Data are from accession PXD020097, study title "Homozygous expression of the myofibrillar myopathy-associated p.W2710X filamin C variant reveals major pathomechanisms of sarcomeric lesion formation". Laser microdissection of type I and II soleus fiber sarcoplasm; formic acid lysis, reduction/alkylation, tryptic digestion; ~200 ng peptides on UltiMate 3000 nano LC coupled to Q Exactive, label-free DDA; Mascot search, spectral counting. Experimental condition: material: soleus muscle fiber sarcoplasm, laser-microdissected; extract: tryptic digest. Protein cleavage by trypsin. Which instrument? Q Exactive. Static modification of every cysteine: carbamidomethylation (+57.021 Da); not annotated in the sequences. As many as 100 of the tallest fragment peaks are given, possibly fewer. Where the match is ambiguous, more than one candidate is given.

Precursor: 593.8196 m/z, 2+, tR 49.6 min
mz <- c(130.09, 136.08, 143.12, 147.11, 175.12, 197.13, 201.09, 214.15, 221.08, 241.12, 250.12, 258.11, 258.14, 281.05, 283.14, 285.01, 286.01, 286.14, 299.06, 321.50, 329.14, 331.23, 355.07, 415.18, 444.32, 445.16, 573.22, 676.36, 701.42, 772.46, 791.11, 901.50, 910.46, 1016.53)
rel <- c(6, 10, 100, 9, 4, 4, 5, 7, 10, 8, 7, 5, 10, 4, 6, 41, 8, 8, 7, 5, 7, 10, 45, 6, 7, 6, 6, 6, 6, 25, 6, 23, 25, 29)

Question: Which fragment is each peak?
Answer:
mz,ion
331.23,y3 +LKA
444.32,y4 +L
701.42,y7 +ADA
772.46,y8 +A
901.50,y9 +E
1016.53,y10 +D
286.14,b3 +AVD
415.18,b4 +E
143.12,a2
258.14,a3
201.09,internal-EA
258.11,internal-AAD
329.14,internal-AADA

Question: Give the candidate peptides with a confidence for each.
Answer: AVDEAADALLKA (0.99)

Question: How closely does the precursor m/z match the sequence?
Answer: Compared with the calculated m/z (593.8193), the error amounts to +0.4 ppm.

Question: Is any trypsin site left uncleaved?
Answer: Uncut after K11; total 1.

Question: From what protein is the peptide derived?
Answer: MICOS complex subunit Mic60 (Immt, Q8CAQ8), residues 286 to 297.